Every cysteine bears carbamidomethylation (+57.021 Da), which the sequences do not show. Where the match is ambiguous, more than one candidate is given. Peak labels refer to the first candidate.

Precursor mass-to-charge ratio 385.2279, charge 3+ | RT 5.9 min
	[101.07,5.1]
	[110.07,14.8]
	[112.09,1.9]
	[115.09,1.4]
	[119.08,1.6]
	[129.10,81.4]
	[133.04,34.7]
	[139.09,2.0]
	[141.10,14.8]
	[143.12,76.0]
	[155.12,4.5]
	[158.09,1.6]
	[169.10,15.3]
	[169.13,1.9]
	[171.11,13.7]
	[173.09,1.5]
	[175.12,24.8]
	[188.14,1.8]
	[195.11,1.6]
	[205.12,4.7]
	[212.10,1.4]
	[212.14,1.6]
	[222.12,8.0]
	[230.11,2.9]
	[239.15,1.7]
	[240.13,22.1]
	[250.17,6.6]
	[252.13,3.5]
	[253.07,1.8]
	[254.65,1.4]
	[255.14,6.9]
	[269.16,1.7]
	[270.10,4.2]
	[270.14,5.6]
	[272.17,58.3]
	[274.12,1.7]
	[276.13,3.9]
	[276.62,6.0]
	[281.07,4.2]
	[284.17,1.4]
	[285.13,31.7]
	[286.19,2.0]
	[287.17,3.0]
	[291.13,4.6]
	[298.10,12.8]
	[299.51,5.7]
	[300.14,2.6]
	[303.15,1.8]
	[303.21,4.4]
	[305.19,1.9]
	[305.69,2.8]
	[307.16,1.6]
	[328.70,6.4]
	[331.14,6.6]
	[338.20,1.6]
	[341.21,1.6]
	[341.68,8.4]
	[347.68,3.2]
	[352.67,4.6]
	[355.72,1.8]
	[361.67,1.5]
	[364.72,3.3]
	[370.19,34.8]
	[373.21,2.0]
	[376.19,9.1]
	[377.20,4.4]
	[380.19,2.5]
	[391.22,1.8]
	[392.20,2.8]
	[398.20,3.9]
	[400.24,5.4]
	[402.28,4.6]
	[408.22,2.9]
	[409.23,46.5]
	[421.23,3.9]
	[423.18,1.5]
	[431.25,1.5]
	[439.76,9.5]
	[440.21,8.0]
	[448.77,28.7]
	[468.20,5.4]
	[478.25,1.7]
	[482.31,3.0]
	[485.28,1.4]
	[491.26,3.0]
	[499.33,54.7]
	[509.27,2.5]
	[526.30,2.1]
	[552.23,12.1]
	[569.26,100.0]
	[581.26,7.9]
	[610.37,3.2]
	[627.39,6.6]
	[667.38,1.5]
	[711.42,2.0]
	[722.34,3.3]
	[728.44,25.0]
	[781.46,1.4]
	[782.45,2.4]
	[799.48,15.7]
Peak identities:
- 175.12: y1
- 303.21: y2
- 402.28: y3
- 499.33: y4
- 250.17: y4^2+
- 627.39: y5
- 728.44: y6
- 364.72: y6^2+
- 799.48: y7
- 400.24: y7^2+
- 448.77: y8^2+
- 299.51: y8^3+
- 158.09: y1-NH3
- 286.19: y2-NH3
- 482.31: y4-NH3
- 610.37: y5-NH3
- 305.69: y5-NH3^2+
- 711.42: y6-NH3
- 355.72: y6-H2O^2+
- 781.46: y7-H2O
- 782.45: y7-NH3
- 439.76: y8-H2O^2+
- 240.13: b2-H2O
- 169.10: b3-H2O^2+
- 408.22: b4-H2O
- 509.27: b5-H2O
- 252.13: internal PAT-H2O
- 270.14: internal PAT
- 398.20: internal PATQ
- 101.07: imm. Q
- 112.09: imm. R-NH3
ID: EKPATQPVKR (99%)
Error: +0.3 ppm
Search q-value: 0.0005
Source protein: Dystrophin (DMD, P11532)
Protein positions: 2392-2401
Neutral mass: 1152.662 Da
Residues the ladder does not order: E1-K2

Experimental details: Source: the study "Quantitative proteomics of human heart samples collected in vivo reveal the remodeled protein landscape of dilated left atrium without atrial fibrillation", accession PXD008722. Sample species: Homo sapiens. The sample: material: right atrium biopsy; clinical group: mitral valve regurgitation; fraction: 4. The proteins underwent trypsin digestion. Fragmentation was carried out by HCD, with Q Exactive as the instrument.